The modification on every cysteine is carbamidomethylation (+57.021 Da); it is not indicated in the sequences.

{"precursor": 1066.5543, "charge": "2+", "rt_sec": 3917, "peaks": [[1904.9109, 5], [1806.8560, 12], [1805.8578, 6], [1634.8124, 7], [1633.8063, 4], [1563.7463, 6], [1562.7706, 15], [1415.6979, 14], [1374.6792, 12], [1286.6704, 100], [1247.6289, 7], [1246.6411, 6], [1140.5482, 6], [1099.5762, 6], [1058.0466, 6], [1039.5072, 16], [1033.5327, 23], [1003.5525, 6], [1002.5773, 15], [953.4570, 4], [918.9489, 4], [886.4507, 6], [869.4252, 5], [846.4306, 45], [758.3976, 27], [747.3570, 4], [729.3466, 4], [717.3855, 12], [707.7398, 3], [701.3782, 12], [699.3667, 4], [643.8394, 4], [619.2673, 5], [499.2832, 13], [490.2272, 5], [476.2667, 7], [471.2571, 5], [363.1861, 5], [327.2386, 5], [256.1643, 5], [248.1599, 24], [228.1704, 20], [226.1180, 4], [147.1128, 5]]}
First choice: VKVGDAFEPGVFQGPQIDTK, 99%
Mods: none
Chemical formula: C97H150N24O30
Monoisotopic mass: 2131.0950 Da
Mass error: -0.4 ppm
Cleavages seen: 14 of 19
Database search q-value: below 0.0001
From protein: Aldehyde dehydrogenase domain-containing protein (100119724, A0A7M7QAD0)
Protein's organism: Nasonia vitripennis
Precursor neutral mass: 2131.094 Da
Peak labels:
ion	m/z
y1	147.1128
int(PQ)	226.1180
b2	228.1704
y2	248.1599
b3	327.2386
y3	363.1861
y4	476.2667
b5	499.2832
y12^2	643.8394
y13-H2O^2	699.3667
y6	701.3782
b7	717.3855
y7	758.3976
b8	846.4306
y8-NH3	869.4252
y8	886.4507
y9	1033.5327
precursor-NH3^2	1058.0466
b11	1099.5762
b12	1246.6411
y12	1286.6704
b13	1374.6792
y13	1415.6979
y14	1562.7706
y15	1633.8063
y15 M+1	1634.8124
y17	1805.8578
y17 M+1	1806.8560
y18	1904.9109

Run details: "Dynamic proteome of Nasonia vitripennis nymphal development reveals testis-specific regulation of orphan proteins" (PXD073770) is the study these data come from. Sampled organism(s): Nasonia vitripennis. The protein sample was treated with trypsin for digestion. Which instrument? Q Exactive HF.